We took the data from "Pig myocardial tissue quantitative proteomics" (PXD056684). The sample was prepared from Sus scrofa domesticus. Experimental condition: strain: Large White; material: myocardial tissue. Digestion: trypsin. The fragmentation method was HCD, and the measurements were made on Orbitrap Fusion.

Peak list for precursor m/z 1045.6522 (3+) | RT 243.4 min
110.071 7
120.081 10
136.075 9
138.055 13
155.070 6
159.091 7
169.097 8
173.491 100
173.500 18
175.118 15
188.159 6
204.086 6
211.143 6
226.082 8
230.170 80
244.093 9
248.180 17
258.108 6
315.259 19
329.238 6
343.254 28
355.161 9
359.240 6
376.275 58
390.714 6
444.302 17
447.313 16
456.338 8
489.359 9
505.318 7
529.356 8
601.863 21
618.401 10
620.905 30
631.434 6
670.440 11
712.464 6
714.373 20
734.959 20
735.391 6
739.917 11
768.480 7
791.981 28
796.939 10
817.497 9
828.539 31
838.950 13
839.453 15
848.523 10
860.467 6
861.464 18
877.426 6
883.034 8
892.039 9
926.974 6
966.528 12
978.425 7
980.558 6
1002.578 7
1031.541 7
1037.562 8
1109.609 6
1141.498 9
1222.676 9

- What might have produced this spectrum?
  [+229.1629]-IK[+229.1629]PTTLQVENISIGGVVVPLELK[+229.1629]
Conf.: 0.99
Next best: none found

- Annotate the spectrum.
  230.170 [tag ion], 315.259 [a1], 343.254 [b1], 376.275 [y1], 489.359 [y2], 618.401 [y3], 620.905 [b7^2+], 670.440 [b8^2+], 734.959 [b9^2+], 768.480 [y13-NH3^2+], 791.981 [b10^2+], 828.539 [y5], 848.523 [b11^2+], 883.034 [b12-H2O^2+], 892.039 [b12^2+]

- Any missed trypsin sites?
  Count: 0.

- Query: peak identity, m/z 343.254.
  Peak at m/z 343.254, assigned b1: the first residue (I), charge 1+.

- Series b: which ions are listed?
  b1, b7, b8, b9, b10, b11 and b12.